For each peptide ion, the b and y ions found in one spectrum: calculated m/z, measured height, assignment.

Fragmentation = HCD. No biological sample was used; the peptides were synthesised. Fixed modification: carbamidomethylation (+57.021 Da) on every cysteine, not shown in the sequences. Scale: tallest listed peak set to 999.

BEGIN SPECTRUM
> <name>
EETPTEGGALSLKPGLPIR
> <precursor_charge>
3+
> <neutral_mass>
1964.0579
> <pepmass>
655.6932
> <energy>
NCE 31
│ M/Z │ Intensity │ assignment │
│ 175.1190 │ 237 │ y1 │
│ 259.0925 │ 284 │ b2 │
│ 288.2030 │ 59 │ y2 │
│ 326.7107 │ 125 │ y6^2 │
│ 385.2558 │ 121 │ y3 │
│ 390.7581 │ 118 │ y7^2 │
│ 555.3613 │ 35 │ y5 │
│ 611.3875 │ 62 │ y12^2 │
│ 639.8983 │ 279 │ y13^2 │
│ 652.4141 │ 999 │ y6 │
│ 704.4196 │ 227 │ y14^2 │
│ 705.8592 │ 38 │ b14^2 │
│ 754.9434 │ 294 │ y15^2 │
│ 780.5090 │ 18 │ y7 │
│ 790.9119 │ 6 │ b16^2 │
│ 803.4698 │ 377 │ y16^2 │
│ 853.9936 │ 134 │ y17^2 │
│ 893.5931 │ 86 │ y8 │
│ 980.6251 │ 76 │ y9 │
│ 1093.7092 │ 15 │ y10 │
│ 1407.8318 │ 22 │ y14 │
│ 1508.8795 │ 14 │ y15 │
END SPECTRUM

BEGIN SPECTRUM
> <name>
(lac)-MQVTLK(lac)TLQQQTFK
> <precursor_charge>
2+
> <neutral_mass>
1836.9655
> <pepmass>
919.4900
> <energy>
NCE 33
│ M/Z │ Intensity │ assignment │
│ 147.1128 │ 79 │ y1 │
│ 204.0689 │ 301 │ b1 │
│ 294.1812 │ 88 │ y2 │
│ 332.1275 │ 999 │ b2 │
│ 395.2289 │ 135 │ y3 │
│ 431.1959 │ 254 │ b3 │
│ 523.2875 │ 111 │ y4 │
│ 532.2435 │ 208 │ b4 │
│ 645.3276 │ 28 │ b5 │
│ 651.3461 │ 132 │ y5 │
│ 779.4046 │ 147 │ y6 │
│ 845.4437 │ 23 │ b6 │
│ 892.4887 │ 174 │ y7 │
│ 993.5364 │ 412 │ y8 │
│ 1193.6525 │ 326 │ y9 │
│ 1306.7366 │ 176 │ y10 │
│ 1407.7842 │ 234 │ y11 │
│ 1506.8527 │ 49 │ y12 │
END SPECTRUM

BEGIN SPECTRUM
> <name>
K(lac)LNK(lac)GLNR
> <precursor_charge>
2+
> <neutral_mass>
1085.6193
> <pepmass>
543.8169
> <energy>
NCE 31
│ M/Z │ Intensity │ assignment │
│ 175.1190 │ 143 │ y1 │
│ 289.1619 │ 110 │ y2 │
│ 314.2074 │ 201 │ b2 │
│ 387.2169 │ 30 │ y6^2 │
│ 402.2459 │ 58 │ y3 │
│ 428.2504 │ 124 │ b3 │
│ 443.7589 │ 35 │ y7^2 │
│ 459.2674 │ 401 │ y4 │
│ 628.3665 │ 57 │ b4 │
│ 659.3835 │ 213 │ y5 │
│ 685.3879 │ 9 │ b5 │
│ 773.4265 │ 999 │ y6 │
│ 798.4720 │ 6 │ b6 │
│ 886.5105 │ 268 │ y7 │
│ 912.5149 │ 1 │ b7 │
END SPECTRUM

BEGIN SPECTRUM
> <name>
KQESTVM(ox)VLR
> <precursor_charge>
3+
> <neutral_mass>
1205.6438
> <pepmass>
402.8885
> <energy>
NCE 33
│ M/Z │ Intensity │ assignment │
│ 175.1190 │ 999 │ y1 │
│ 237.1214 │ 18 │ b4^2 │
│ 257.1608 │ 115 │ b2 │
│ 267.6570 │ 38 │ y4^2 │
│ 288.2030 │ 602 │ y2 │
│ 317.1913 │ 28 │ y5^2 │
│ 386.2034 │ 174 │ b3 │
│ 387.2714 │ 971 │ y3 │
│ 473.2354 │ 98 │ b4 │
│ 534.3068 │ 866 │ y4 │
│ 574.2831 │ 500 │ b5 │
│ 633.3752 │ 55 │ y5 │
│ 673.3515 │ 196 │ b6 │
│ 820.3869 │ 25 │ b7 │
END SPECTRUM

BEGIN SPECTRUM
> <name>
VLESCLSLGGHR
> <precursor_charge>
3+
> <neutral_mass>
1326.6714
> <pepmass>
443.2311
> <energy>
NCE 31
│ M/Z │ Intensity │ assignment │
│ 156.5926 │ 12 │ y2^2 │
│ 175.1190 │ 559 │ y1 │
│ 213.1598 │ 338 │ b2 │
│ 213.6140 │ 51 │ y4^2 │
│ 270.1561 │ 199 │ y5^2 │
│ 312.1779 │ 149 │ y2 │
│ 313.6721 │ 4 │ y6^2 │
│ 342.2024 │ 87 │ b3 │
│ 369.1993 │ 134 │ y3 │
│ 426.2208 │ 999 │ y4 │
│ 429.2344 │ 92 │ b4 │
│ 450.2294 │ 98 │ y8^2 │
│ 493.7455 │ 166 │ y9^2 │
│ 539.3049 │ 316 │ y5 │
│ 558.2667 │ 183 │ y10^2 │
│ 577.2872 │ 4 │ b11^2 │
│ 589.2650 │ 55 │ b5 │
│ 614.8088 │ 90 │ y11^2 │
│ 626.3369 │ 652 │ y6 │
│ 702.3491 │ 24 │ b6 │
│ 739.4210 │ 173 │ y7 │
│ 789.3811 │ 8 │ b7 │
│ 899.4516 │ 95 │ y8 │
│ 902.4652 │ 3 │ b8 │
│ 986.4836 │ 69 │ y9 │
END SPECTRUM

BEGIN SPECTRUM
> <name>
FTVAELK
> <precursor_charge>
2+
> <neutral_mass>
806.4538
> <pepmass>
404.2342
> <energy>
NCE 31
│ M/Z │ Intensity │ assignment │
│ 147.1128 │ 176 │ y1 │
│ 230.6419 │ 1 │ y4^2 │
│ 249.1234 │ 317 │ b2 │
│ 260.1969 │ 447 │ y2 │
│ 280.1761 │ 24 │ y5^2 │
│ 330.7000 │ 8 │ y6^2 │
│ 348.1918 │ 22 │ b3 │
│ 389.2395 │ 93 │ y3 │
│ 419.2289 │ 10 │ b4 │
│ 460.2766 │ 481 │ y4 │
│ 548.2715 │ 9 │ b5 │
│ 559.3450 │ 999 │ y5 │
│ 660.3926 │ 691 │ y6 │
END SPECTRUM

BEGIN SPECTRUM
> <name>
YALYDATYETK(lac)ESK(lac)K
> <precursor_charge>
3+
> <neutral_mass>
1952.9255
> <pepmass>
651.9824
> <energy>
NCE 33
│ M/Z │ Intensity │ assignment │
│ 147.1128 │ 360 │ y1 │
│ 235.1077 │ 732 │ b2 │
│ 347.2289 │ 293 │ y2 │
│ 348.1918 │ 231 │ b3 │
│ 382.2134 │ 128 │ y5^2 │
│ 432.7373 │ 144 │ y6^2 │
│ 434.2609 │ 642 │ y3 │
│ 511.2551 │ 110 │ b4 │
│ 563.3035 │ 797 │ y4 │
│ 626.2820 │ 165 │ b5 │
│ 697.3192 │ 33 │ b6 │
│ 763.4196 │ 602 │ y5 │
│ 798.3668 │ 92 │ b7 │
│ 864.4673 │ 999 │ y6 │
│ 961.4302 │ 22 │ b8 │
│ 993.5099 │ 590 │ y7 │
│ 1156.5732 │ 300 │ y8 │
│ 1257.6208 │ 96 │ y9 │
│ 1328.6580 │ 52 │ y10 │
│ 1443.6849 │ 81 │ y11 │
END SPECTRUM